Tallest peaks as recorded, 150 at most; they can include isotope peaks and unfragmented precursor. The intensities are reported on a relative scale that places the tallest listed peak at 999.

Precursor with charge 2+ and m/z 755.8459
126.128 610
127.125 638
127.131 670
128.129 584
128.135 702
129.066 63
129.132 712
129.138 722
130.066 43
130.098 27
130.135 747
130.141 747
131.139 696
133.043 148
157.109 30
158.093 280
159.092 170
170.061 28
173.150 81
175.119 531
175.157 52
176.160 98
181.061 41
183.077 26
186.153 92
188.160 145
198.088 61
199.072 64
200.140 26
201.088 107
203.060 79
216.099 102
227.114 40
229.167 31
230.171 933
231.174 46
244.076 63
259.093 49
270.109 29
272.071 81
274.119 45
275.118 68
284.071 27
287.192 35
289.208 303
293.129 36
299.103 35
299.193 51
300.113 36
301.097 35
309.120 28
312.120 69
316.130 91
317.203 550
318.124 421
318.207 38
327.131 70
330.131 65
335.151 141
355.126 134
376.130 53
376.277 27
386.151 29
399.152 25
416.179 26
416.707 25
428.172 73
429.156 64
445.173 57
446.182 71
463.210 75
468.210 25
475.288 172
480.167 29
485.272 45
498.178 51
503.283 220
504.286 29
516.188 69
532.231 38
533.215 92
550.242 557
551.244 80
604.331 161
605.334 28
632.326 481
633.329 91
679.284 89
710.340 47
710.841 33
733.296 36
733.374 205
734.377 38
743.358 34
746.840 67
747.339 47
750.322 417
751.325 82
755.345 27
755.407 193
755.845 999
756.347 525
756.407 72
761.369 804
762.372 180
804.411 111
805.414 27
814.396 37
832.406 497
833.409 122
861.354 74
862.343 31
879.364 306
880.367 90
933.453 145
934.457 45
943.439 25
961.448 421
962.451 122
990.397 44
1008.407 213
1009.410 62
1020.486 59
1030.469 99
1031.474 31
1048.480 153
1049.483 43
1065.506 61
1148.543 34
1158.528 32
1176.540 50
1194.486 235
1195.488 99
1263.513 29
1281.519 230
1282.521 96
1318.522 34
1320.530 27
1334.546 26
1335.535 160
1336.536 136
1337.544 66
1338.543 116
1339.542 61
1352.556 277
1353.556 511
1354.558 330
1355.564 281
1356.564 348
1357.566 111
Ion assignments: 126.13 -> reporter; 127.13 -> reporter; 127.13 -> reporter; 128.13 -> reporter; 128.14 -> reporter; 129.13 -> reporter; 129.14 -> reporter; 130.14 -> reporter; 130.14 -> reporter; 131.14 -> reporter; 133.04 -> imm C(cam); 157.11 -> y1-H2O; 158.09 -> y1-NH3; 159.09 -> imm W; 175.12 -> y1; 183.08 -> internal EA-H2O; 198.09 -> internal SQ-H2O; 201.09 -> internal EA; 216.10 -> internal SQ; 230.17 -> cleaved tag; 231.17 -> cleaved tag isotope; 259.09 -> internal EE; 289.21 -> a1; 312.12 -> internal EEA-H2O; 316.13 -> internal WE; 317.20 -> b1; 318.12 -> y2-NH3; 318.21 -> b1 isotope; 330.13 -> internal EEA; 335.15 -> y2; 376.13 -> internal SQC[Carbamidomethyl]; 416.18 -> internal AESQ; 445.17 -> internal WEE; 446.18 -> y3-NH3; 463.21 -> y3; 475.29 -> a2; 485.27 -> b2-H2O; 503.28 -> b2; 504.29 -> b2 isotope; 532.23 -> y4-H2O; 533.22 -> y4-NH3; 550.24 -> y4; 551.24 -> y4 isotope; 604.33 -> a3; 605.33 -> a3 isotope; 632.33 -> b3; 633.33 -> b3 isotope; 679.28 -> y5; 733.30 -> y6-NH3; 733.37 -> a4; 734.38 -> a4 isotope; 743.36 -> b4-H2O; 746.84 -> prec-H2O++; 747.34 -> prec-H2O++ isotope; 750.32 -> y6; 751.33 -> y6 isotope; 755.85 -> prec++; 756.35 -> prec++ isotope; 761.37 -> b4; 762.37 -> b4 isotope; 804.41 -> a5; 805.41 -> a5 isotope; 814.40 -> b5-H2O; 832.41 -> b5; 833.41 -> b5 isotope; 861.35 -> y7-H2O; 862.34 -> y7-NH3; 879.36 -> y7; 880.37 -> y7 isotope; 933.45 -> a6; 934.46 -> a6 isotope; 943.44 -> b6-H2O; 961.45 -> b6; 962.45 -> b6 isotope; 990.40 -> y8-H2O; 1008.41 -> y8; 1009.41 -> y8 isotope; 1020.49 -> a7; 1030.47 -> b7-H2O; 1031.47 -> b7-H2O isotope; 1048.48 -> b7; 1049.48 -> b7 isotope; 1148.54 -> a8; 1158.53 -> b8-H2O; 1176.54 -> b8; 1194.49 -> y9; 1195.49 -> y9 isotope
Possible peptides:
1. [TMT6plex]-SWEEAESQC[Carbamidomethyl]R (0.99)
Modified residues: a TMT 6/10/11-plex tag on the N-terminus and carbamidomethylation on C9
Calculated monoisotopic mass: 1509.6721 Da
Precursor mass error: +3.4 ppm
Cleavages seen: 9 of 9
Protein's organism: Mus musculus
Order taken from the database: none

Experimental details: Biological source: Mus musculus. The digest was prepared with trypsin. Acquired on Orbitrap Fusion Lumos.